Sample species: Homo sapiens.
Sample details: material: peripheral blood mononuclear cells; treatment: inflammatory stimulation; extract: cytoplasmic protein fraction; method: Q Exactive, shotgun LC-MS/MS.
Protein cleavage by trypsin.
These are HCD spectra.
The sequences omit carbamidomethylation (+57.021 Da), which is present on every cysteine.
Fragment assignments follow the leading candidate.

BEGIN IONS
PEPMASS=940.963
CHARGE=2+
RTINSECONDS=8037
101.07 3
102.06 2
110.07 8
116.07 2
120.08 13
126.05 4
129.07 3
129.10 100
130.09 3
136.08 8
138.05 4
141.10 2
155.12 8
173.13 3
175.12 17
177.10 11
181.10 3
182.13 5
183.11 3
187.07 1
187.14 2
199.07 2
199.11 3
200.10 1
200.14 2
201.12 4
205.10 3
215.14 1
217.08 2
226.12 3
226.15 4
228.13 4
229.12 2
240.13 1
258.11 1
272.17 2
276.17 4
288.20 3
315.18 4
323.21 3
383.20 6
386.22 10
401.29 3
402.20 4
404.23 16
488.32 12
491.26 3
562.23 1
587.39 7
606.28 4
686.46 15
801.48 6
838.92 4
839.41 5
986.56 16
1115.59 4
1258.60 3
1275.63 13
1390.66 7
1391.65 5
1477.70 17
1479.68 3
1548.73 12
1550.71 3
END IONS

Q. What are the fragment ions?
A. 175.12 -> y1 +R; 288.20 -> y2 +L; 401.29 -> y3 +L; 488.32 -> y4 +S; 587.39 -> y5 +V; 686.46 -> y6 +V; 801.48 -> y7 +D; 986.56 -> y9 +GQ; 1275.63 -> y11 +CE; 1390.66 -> y12 +D; 1477.70 -> y13 +S; 1548.73 -> y14 +A; 838.92 -> y15(2+) +K; 205.10 -> b2 +GF; 404.23 -> b4 +KA; 491.26 -> b5 +S; 606.28 -> b6 +D; 1258.60 -> y11-17; 315.18 -> b3-18; 386.22 -> b4-18; 177.10 -> a2; 173.13 -> int(SL-28); 183.11 -> int(SL-18); 187.07 -> int(EG); 200.14 -> int(KA); 201.12 -> int(SL); 276.17 -> int(FK); 402.20 -> int(KASD); 101.07 -> imm. Q; 102.06 -> imm. E; 120.08 -> imm. F

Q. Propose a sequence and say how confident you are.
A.
  GFKASDCEGQDVVSLLR (very high)